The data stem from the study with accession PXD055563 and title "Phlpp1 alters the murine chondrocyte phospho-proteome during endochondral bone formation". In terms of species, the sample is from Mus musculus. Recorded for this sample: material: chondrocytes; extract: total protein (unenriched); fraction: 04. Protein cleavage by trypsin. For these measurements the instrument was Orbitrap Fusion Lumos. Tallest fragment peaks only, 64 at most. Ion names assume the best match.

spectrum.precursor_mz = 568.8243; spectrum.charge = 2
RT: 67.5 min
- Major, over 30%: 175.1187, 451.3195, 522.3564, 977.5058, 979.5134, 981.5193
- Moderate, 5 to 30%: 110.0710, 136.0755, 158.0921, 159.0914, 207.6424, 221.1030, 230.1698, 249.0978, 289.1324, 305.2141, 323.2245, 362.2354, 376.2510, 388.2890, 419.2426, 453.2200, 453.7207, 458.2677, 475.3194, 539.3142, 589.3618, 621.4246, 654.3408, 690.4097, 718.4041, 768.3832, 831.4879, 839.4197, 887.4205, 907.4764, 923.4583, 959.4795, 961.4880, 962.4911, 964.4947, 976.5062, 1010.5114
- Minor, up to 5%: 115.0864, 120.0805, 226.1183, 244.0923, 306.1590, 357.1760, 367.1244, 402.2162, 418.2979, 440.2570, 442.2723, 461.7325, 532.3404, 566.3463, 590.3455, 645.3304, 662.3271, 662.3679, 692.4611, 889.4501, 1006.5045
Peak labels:
y1 175.1187
y2 306.1590
y3 419.2426
y6 662.3271
b1 362.2354
b2 475.3194
b3 532.3404
b4 589.3618
b5 718.4041
b6 831.4879
y1-NH3 158.0921
y2-NH3 289.1324
y3-NH3 402.2162
a5 690.4097
cleaved tag 305.2141
Peptide candidates:
  [TMTpro]-GLGGELMR: 99%
Theoretical neutral mass: 1135.6344 Da; Precursor mass error: -0.3 ppm; Explained intensity: 18%; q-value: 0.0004; Protein match: Tubulin-specific chaperone D (Tbcd, Q8BYA0); Location: 672-679; Measured neutral mass: 1135.634 Da